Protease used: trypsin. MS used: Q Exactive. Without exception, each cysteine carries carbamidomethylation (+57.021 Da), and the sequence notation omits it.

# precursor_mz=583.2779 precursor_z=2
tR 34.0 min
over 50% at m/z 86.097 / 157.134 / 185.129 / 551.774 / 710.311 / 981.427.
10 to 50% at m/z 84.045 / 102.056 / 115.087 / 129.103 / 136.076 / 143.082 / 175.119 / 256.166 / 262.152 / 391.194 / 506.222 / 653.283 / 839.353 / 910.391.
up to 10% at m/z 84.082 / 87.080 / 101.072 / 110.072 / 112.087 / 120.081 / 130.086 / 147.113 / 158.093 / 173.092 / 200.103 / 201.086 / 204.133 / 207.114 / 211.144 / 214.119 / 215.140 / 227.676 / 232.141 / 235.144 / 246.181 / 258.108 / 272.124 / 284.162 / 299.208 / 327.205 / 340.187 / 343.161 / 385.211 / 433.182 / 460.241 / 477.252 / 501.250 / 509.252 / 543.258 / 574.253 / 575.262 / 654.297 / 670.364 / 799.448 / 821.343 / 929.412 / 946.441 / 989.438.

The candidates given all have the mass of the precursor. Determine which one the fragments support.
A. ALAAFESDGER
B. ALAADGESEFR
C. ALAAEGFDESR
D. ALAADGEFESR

The answer is C. b and y ion matches: 7 for A, 7 for B, 12 for C and 9 for D.

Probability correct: 0.99
Annotation: [(84.045, "imm E-H2O"), (86.097, "imm L/I"), (102.056, "imm E"), (112.087, "imm R-NH3"), (115.087, "internal AA-CO"), (120.081, "imm F"), (143.082, "internal AA"), (157.134, "a2"), (158.093, "y1-NH3"), (173.092, "internal AE-CO"), (175.119, "y1"), (185.129, "b2"), (201.086, "internal AE"), (256.166, "b3"), (258.108, "internal AEG"), (262.152, "y2"), (272.124, "internal AAE"), (299.208, "a4"), (327.205, "b4"), (385.211, "internal LAAE"), (391.194, "y3"), (506.222, "y4"), (653.283, "y5"), (710.311, "y6"), (821.343, "y7-H2O"), (839.353, "y7"), (910.391, "y8"), (981.427, "y9")]